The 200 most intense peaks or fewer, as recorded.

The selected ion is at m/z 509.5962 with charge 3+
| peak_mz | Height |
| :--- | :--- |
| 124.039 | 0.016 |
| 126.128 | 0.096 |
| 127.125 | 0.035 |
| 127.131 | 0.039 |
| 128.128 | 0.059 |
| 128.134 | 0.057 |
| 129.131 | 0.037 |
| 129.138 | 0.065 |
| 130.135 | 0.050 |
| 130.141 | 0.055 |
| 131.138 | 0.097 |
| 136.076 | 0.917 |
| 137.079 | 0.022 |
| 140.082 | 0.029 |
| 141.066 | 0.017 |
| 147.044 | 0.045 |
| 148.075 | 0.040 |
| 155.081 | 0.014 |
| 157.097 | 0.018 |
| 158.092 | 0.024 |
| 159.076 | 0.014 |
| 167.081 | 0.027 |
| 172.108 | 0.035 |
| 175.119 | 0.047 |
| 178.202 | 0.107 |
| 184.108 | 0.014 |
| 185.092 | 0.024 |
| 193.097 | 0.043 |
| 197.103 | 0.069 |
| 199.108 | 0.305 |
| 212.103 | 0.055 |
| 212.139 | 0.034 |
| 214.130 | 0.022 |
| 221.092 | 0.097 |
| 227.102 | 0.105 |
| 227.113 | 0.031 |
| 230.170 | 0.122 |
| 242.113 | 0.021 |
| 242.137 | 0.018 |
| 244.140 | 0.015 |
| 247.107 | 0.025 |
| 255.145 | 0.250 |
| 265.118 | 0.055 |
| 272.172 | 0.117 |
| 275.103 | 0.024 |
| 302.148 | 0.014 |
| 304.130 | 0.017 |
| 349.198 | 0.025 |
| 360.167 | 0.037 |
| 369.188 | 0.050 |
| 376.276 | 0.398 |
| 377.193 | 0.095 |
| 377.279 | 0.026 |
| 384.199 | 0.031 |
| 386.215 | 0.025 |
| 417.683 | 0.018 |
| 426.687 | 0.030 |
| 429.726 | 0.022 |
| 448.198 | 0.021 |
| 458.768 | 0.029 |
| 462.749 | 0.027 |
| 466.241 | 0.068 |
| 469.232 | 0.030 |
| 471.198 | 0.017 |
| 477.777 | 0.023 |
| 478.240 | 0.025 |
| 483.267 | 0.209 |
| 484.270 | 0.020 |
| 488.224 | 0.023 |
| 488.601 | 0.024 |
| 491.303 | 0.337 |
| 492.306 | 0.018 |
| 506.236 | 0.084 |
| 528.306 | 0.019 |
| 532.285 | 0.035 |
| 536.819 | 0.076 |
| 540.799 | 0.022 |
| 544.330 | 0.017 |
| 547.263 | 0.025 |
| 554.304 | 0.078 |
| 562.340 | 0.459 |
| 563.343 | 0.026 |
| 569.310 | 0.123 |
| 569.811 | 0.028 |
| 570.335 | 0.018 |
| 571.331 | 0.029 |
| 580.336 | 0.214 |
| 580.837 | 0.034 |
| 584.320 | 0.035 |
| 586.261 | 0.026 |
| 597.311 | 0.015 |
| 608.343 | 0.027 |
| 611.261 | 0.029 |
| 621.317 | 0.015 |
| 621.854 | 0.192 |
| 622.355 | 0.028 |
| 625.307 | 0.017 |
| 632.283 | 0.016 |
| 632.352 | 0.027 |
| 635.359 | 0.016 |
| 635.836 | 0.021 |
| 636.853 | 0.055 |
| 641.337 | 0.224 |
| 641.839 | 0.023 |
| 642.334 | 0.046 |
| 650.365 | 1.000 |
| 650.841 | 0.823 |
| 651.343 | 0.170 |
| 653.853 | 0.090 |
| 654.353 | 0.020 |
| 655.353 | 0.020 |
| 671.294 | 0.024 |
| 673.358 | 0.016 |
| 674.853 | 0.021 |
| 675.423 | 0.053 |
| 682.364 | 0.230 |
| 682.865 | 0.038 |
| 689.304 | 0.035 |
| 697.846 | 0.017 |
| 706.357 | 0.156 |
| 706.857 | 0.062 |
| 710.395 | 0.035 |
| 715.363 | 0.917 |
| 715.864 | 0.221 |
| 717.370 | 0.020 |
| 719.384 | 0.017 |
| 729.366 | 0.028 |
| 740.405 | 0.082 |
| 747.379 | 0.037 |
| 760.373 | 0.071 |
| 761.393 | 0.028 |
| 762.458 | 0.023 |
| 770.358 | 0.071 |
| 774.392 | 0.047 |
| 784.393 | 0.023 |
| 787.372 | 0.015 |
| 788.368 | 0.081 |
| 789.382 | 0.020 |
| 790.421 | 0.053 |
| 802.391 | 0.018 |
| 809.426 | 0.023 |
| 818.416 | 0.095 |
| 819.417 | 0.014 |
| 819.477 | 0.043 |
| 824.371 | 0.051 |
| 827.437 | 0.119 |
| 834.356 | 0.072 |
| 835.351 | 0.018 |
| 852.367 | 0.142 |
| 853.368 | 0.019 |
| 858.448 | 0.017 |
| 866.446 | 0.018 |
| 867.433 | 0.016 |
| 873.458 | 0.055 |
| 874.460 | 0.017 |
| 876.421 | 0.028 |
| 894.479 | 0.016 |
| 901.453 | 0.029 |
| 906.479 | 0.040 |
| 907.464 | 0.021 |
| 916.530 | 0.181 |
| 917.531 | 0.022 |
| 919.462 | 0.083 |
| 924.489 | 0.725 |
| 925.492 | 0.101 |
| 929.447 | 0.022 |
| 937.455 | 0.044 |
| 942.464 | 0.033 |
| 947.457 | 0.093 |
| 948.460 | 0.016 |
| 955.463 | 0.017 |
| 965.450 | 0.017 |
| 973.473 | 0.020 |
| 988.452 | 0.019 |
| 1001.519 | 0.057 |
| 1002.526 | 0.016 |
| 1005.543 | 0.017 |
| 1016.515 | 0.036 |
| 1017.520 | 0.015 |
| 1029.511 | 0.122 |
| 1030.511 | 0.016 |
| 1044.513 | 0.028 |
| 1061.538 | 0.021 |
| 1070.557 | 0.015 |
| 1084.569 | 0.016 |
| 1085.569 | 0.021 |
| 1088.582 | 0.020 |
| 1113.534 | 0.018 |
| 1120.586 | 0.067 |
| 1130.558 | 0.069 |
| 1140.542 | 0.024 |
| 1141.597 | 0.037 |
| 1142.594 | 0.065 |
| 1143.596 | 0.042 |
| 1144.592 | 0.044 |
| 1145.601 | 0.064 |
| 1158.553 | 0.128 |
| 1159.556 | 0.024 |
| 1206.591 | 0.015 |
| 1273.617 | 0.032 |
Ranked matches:
1) YGM[Oxidation]SRPGSIADK[TMT6plex] (prob. 90%)
Theoretical neutral mass: 1525.7762 Da; Bonds covered: 11 of 11; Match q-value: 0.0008; Source protein: Large ribosomal subunit protein uL24m (Mrpl24, Q9CQ06); Residues: 21-32; Measured neutral mass: 1525.767 Da; Residues the ladder does not order: none
Matched peaks: 126.128 = reporter | 127.125 = reporter | 127.131 = reporter | 128.128 = reporter | 128.134 = reporter | 129.131 = reporter | 129.138 = reporter | 130.135 = reporter | 130.141 = reporter | 131.138 = reporter | 136.076 = imm. Y | 137.079 = imm. Y+i | 193.097 = a2 | 221.092 = b2 | 230.170 = whole tag | 242.113 = int(PGS) | 304.130 = b3-64 | 376.276 = y1 | 377.279 = y1+i | 417.683 = b8-18^2 | 426.687 = b8^2 | 448.198 = int(GM[Oxidation]SR) | 458.768 = y7^2 | 491.303 = y2 | 492.306 = y2+i | 528.306 = y8-17^2 | 536.819 = y8^2 | 544.330 = y3-18 | 547.263 = b5-64 | 562.340 = y3 | 563.343 = y3+i | 571.331 = y9-18^2 | 580.336 = y9^2 | 580.837 = y9^2+i | 611.261 = b5 | 621.854 = y10-64^2 | 622.355 = y10-64^2+i | 650.365 = y11-64^2 | 653.853 = y10^2 | 654.353 = y10^2+i | 673.358 = y11-18^2 | 675.423 = y4 | 682.364 = y11^2 | 682.865 = y11^2+i | 762.458 = y5 | 788.368 = b8-64 | 819.477 = y6 | 824.371 = a8 | 834.356 = b8-18 | 852.367 = b8 | 853.368 = b8+i | 901.453 = b9-64 | 916.530 = y7 | 917.531 = y7+i | 937.455 = a9 | 965.450 = b9

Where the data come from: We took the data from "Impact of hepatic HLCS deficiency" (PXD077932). The sample was prepared from Mus musculus. Recorded for this sample: run type: fraction series; material: liver; genotype: Hlcs floxed; time: 24 h fasted; tmt mix: eGFP-injected control and iCre-injected Hlcs liver knockout; fraction: 24. Digestion protease: trypsin. The fragmentation method was HCD, and the measurements were made on Orbitrap Fusion Lumos.